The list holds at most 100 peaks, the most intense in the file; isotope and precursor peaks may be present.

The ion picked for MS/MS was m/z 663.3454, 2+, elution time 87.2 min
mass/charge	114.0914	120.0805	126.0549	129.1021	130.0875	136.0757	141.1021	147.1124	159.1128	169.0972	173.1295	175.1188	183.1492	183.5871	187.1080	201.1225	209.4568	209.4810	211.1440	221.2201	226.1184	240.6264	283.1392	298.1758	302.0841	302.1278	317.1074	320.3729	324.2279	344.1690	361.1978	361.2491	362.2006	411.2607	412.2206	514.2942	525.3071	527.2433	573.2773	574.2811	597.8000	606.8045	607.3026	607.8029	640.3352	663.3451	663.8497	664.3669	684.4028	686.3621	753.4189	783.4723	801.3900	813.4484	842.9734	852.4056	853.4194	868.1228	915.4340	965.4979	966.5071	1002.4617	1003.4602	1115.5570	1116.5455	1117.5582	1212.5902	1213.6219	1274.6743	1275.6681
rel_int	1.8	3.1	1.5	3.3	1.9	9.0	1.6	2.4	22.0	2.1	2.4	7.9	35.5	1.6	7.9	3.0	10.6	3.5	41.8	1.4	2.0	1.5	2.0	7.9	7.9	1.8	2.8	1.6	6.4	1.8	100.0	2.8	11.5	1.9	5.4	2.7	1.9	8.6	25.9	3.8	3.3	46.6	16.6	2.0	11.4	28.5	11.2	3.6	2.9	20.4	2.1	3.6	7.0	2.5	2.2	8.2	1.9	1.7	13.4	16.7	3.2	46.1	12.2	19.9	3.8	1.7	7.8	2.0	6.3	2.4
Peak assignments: 175.12 is y1 +R; 361.20 is y2 +W; 573.28 is y4 +PD; 686.36 is y5 +L; 801.39 is y6 +D; 915.43 is y7 +N; 1002.46 is y8 +S; 1115.56 is y9 +L; 1212.59 is y10 +P; 606.80 is y10^2+; 211.14 is b2 +IP; 324.23 is b3 +L; 411.26 is b4 +S; 525.31 is b5 +N; 640.34 is b6 +D; 753.42 is b7 +L; 965.50 is b9 +PD; 344.17 is y2-17; 597.80 is y10-18^2+; 183.15 is a2; 663.35 is precursor^2+; 173.13 is internal-LS-28; 201.12 is internal-LS; 298.18 is internal-PLS; 317.11 is internal-SND; 412.22 is internal-PLSN; 527.24 is internal-PLSND; 362.20 is y2 isotope; 574.28 is y4 isotope; 607.30 is y10^2+ isotope; 607.80 is y10^2+ 2nd isotope; 663.85 is precursor^2+ isotope; 966.51 is b9 isotope; 1003.46 is y8 isotope
Putative peptide: IPLSNDLPDWR [99%]
Mods: none | Molecular formula: C60H92N16O18 | Bonds covered: 9 of 10 | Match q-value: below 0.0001 | From protein: ribonucleoside-diphosphate reductase (BSQ49_02840, A0A3Q8CSE3) | Protein's organism: Liquorilactobacillus hordei

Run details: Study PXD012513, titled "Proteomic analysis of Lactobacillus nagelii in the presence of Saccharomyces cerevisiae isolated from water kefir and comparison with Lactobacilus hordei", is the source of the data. enzyme=trypsin. Instrument used: Q Exactive HF. Fragmentation used: HCD.